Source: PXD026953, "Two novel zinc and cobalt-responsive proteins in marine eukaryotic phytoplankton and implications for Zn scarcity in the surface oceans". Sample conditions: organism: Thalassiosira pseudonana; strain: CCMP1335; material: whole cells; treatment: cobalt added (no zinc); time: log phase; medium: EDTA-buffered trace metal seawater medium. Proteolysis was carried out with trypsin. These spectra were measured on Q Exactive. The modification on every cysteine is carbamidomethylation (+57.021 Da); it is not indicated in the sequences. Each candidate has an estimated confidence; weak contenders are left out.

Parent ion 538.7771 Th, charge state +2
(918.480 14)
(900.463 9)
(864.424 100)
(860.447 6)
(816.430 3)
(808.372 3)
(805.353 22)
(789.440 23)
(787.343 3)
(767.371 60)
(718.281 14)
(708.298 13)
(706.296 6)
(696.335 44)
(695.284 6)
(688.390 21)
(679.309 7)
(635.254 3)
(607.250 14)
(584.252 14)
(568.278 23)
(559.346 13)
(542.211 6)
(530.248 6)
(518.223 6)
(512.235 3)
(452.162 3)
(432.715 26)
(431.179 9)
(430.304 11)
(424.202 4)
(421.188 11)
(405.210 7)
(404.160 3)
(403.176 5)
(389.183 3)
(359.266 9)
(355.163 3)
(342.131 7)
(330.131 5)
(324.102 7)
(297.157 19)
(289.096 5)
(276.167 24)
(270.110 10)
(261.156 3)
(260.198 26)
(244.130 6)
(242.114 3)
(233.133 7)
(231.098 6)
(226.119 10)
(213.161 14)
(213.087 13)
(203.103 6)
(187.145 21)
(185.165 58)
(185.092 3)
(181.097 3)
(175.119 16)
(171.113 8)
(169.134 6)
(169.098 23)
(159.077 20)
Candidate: GTETEEAVLK (very strong)
Modified residues: none
Elemental formula: C45H77N11O19
Calculated monoisotopic mass: 1075.5397 Da
Precursor error: -0.1 ppm
Bonds covered: 7 of 9
Precursor neutral mass: 1075.540 Da
Peaks accounted for:
(918.480 14) <y8>
(900.463 9) <y8-H2O>
(864.424 100) <unknown>
(860.447 6) <unknown>
(816.430 3) <unknown>
(808.372 3) <unknown>
(805.353 22) <unknown>
(789.440 23) <y7>
(787.343 3) <unknown>
(767.371 60) <unknown>
(718.281 14) <unknown>
(708.298 13) <unknown>
(706.296 6) <unknown>
(696.335 44) <unknown>
(695.284 6) <unknown>
(688.390 21) <y6>
(679.309 7) <unknown>
(635.254 3) <unknown>
(607.250 14) <unknown>
(584.252 14) <unknown>
(568.278 23) <unknown>
(559.346 13) <y5>
(542.211 6) <unknown>
(530.248 6) <unknown>
(518.223 6) <unknown>
(512.235 3) <unknown>
(452.162 3) <unknown>
(432.715 26) <unknown>
(431.179 9) <unknown>
(430.304 11) <y4>
(424.202 4) <unknown>
(421.188 11) <unknown>
(405.210 7) <unknown>
(404.160 3) <unknown>
(403.176 5) <unknown>
(389.183 3) <unknown>
(359.266 9) <y3>
(355.163 3) <unknown>
(342.131 7) <unknown>
(330.131 5) <unknown>
(324.102 7) <unknown>
(297.157 19) <unknown>
(289.096 5) <unknown>
(276.167 24) <unknown>
(270.110 10) <b3-H2O>
(261.156 3) <unknown>
(260.198 26) <y2>
(244.130 6) <unknown>
(242.114 3) <unknown>
(233.133 7) <unknown>
(231.098 6) <unknown>
(226.119 10) <unknown>
(213.161 14) <unknown>
(213.087 13) <unknown>
(203.103 6) <unknown>
(187.145 21) <unknown>
(185.165 58) <unknown>
(185.092 3) <unknown>
(181.097 3) <unknown>
(175.119 16) <unknown>
(171.113 8) <unknown>
(169.134 6) <unknown>
(169.098 23) <unknown>
(159.077 20) <b2>